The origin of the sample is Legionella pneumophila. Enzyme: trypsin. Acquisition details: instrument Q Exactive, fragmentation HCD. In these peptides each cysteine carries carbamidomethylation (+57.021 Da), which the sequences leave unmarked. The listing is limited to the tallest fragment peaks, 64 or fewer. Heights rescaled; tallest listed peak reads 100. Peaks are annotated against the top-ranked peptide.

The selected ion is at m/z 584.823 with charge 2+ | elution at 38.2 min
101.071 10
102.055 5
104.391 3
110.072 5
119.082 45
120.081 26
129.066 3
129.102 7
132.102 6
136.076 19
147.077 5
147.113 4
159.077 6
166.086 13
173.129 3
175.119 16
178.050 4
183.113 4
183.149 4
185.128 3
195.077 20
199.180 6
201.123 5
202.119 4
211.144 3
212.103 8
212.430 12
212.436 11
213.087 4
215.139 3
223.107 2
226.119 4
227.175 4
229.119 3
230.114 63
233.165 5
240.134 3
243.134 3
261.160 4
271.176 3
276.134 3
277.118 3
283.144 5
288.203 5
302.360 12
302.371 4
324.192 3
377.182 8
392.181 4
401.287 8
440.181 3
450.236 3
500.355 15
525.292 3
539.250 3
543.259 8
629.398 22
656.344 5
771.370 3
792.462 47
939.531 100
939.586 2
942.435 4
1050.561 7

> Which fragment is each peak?
ion	m/z
y1 +R	175.12
y2 +L	288.20
y3 +I	401.29
y4 +V	500.36
y5 +E	629.40
y6 +Y	792.46
y7 +F	939.53
b2 +TQ	230.11
b3 +F	377.18
y2-NH3	271.18
y8-NH3	1050.56
y8-H2O++	525.29
b2-H2O	212.10
b2-NH3	213.09
a2	202.12
internal-IL-CO	199.18
internal-EV-CO	201.12
internal-IL	227.18
internal-EV	229.12
internal-QF	276.13
internal-YEV	392.18
internal-FYE	440.18
internal-FYEV	539.25
imm(Q)	101.07
imm(E)	102.06
imm(F)	120.08
imm(Y)	136.08

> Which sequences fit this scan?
{"TQFYEVILR": "99%"}

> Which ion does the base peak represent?
You are looking at y7 at m/z 939.531, which corresponds to the last 7 residues (FYEVILR), charge 1+.

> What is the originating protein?
Type 4 apparatus protein DotZ (dotZ, Q5ZV91), residues 252 to 260.

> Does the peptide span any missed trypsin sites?
No missed cleavages.